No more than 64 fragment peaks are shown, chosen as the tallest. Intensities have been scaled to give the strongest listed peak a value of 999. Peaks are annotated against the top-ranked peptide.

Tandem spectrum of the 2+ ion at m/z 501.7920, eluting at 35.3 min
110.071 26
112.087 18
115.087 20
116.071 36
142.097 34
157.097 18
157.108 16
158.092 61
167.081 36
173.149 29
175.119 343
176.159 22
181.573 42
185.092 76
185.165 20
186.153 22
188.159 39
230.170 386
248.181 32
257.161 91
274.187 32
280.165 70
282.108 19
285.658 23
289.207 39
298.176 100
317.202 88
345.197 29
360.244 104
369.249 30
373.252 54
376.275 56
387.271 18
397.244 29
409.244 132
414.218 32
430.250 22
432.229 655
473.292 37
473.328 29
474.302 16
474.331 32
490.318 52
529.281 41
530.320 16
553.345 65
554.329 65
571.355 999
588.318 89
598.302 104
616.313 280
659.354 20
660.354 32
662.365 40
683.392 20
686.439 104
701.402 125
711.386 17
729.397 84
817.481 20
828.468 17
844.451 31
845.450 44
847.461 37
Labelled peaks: immonium R-NH3 = 112.087; internal-PS-CO = 157.097; y1-H2O = 157.108; y1-NH3 = 158.092; internal-PS-H2O = 167.081; y1 = 175.119; internal-PS = 185.092; intact tag = 230.170; y2-NH3 = 257.161; y2 = 274.187; internal-PSI-H2O = 280.165; a1 = 289.207; internal-PSI = 298.176; b1 = 317.202; y3 = 387.271; internal-PSIV = 397.244; b2-H2O = 414.218; b2 = 432.229; y4 = 474.302; b3 = 529.281; y5-H2O = 553.345; y5-NH3 = 554.329; y5 = 571.355; a4 = 588.318; b4-H2O = 598.302; b4 = 616.313; a5 = 701.402; b5-H2O = 711.386; b5 = 729.397; b6 = 828.468
ID: [+229.1629]-SDPSIVR (prob. 99%)
Chemical formula: C40[13C]4H76N11[15N]O14
Mass error: -1.4 ppm
Matched intensity: 75%
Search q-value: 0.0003

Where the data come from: The sample was sourced from Mus musculus. Sample details: strain: C57BL/6J background; material: hippocampus; time: postnatal day 20; extract: total proteome (phospho-enrichment flow-through), high-pH reversed-phase fraction; tmt mix: 5 control and 5 Ndr1/2 double knockout hippocampi; fraction: high-pH fraction 4. The protease here was trypsin. Note that the data were acquired on Orbitrap Eclipse with HCD fragmentation.